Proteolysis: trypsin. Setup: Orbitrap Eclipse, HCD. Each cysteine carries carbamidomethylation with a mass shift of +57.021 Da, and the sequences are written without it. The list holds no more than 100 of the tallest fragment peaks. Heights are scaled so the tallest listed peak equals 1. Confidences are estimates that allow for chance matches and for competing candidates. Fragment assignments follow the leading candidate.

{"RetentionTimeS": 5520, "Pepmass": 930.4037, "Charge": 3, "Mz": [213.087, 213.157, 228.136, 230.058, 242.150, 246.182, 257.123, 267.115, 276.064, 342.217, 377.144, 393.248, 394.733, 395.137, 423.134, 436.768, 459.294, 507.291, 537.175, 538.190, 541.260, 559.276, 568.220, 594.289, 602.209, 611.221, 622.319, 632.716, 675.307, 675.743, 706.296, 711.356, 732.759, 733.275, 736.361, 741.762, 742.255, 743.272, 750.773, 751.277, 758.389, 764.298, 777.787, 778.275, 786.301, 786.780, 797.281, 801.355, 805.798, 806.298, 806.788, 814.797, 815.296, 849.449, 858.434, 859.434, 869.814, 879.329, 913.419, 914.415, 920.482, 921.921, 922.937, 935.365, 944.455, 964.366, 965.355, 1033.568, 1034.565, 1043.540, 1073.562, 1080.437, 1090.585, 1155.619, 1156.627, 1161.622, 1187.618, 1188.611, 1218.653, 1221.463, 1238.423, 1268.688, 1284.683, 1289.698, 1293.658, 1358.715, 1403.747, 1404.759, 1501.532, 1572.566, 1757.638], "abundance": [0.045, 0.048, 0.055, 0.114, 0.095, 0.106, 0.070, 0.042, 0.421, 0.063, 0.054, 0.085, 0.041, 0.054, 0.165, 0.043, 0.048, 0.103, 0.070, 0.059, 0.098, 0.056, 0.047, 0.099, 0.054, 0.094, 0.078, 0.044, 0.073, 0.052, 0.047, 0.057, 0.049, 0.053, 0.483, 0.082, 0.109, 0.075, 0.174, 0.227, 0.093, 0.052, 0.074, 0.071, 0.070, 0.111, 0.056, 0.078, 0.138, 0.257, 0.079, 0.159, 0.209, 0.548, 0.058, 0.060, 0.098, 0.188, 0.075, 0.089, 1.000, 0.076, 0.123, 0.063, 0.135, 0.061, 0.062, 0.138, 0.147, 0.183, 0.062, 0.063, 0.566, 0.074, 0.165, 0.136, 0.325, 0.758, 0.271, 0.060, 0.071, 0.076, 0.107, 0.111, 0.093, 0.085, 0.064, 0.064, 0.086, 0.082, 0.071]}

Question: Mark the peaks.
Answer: 228.136 = internal LN | 242.150 = internal AGI | 246.182 = y2 | 257.123 = internal AGAG | 276.064 = b2 | 377.144 = internal DFN | 393.248 = y3 | 395.137 = a3 | 423.134 = b3 | 507.291 = y4 | 537.175 = b4 | 622.319 = y5 | 736.361 = y6 | 741.762 = b13-18^2 | 742.255 = b13-17^2 | 750.773 = b13^2 | 751.277 = b13^2 13C | 777.787 = b14-17^2 | 786.301 = b14^2 | 805.798 = b15-18^2 | 806.298 = b15-17^2 | 814.797 = b15^2 | 815.296 = b15^2 13C | 849.449 = y7 | 869.814 = b17-18^2 | 920.482 = y8 | 935.365 = b18^2 | 1033.568 = y9 | 1034.565 = y9 13C | 1073.562 = y10-17 | 1090.585 = y10 | 1161.622 = y11 | 1218.653 = y12 | 1238.423 = b11 | 1289.698 = y13

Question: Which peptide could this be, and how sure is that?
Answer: CDFNSDSHSSTFDAGAGIALNDNFVK (99%)

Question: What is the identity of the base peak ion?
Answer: The signal at m/z 920.482 is annotated y8: the last 8 residues (ALNDNFVK), charge 1+.